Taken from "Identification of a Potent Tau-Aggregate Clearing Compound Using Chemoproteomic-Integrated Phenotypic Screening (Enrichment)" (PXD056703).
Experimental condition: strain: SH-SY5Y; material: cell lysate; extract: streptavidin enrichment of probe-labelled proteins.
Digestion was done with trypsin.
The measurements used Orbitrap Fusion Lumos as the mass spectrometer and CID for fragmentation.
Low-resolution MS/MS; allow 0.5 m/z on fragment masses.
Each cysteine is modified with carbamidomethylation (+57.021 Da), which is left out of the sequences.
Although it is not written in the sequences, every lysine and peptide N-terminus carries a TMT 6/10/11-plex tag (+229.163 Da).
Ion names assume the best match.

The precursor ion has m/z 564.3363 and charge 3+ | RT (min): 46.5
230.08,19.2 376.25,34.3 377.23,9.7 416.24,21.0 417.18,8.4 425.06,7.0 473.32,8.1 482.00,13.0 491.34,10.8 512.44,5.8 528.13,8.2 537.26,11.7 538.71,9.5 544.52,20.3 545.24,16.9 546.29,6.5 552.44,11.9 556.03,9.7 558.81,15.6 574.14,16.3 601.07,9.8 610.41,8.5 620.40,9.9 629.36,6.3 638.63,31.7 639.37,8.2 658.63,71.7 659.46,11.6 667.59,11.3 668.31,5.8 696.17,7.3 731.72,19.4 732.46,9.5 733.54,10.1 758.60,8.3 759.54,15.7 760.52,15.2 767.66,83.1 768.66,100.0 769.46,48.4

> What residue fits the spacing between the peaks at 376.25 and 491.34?
Taking the difference yields 115.09, in agreement with aspartate (D), residue mass 115.03.

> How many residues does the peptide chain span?
The peptide has 9 residues.

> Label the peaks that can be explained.
* 376.25 = y1
* 491.34 = y2
* 425.06 = y3²⁺
* 482.00 = y4²⁺
* 538.71 = y5²⁺
* 574.14 = y6²⁺
* 638.63 = y7²⁺
* 696.17 = y8²⁺
* 416.24 = b2
* 545.24 = b3
* 601.07 = b7²⁺
* 658.63 = b8²⁺
* 629.36 = y7-H2O²⁺
* 377.23 = y1 isotope
* 417.18 = b2 isotope
* 546.29 = b3 isotope

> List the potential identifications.
ADEALNKDK (prob. 99%)

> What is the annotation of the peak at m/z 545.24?
For m/z 545.24, the assignment is b3: the first 3 residues (ADE), charge 1+.

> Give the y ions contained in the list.
y1, y2, y3, y4, y5, y6, y7 and y8.

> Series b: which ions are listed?
b2, b3, b7 and b8.

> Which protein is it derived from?
DNA mismatch repair protein Msh6 (MSH6, P52701), residues 179 to 187.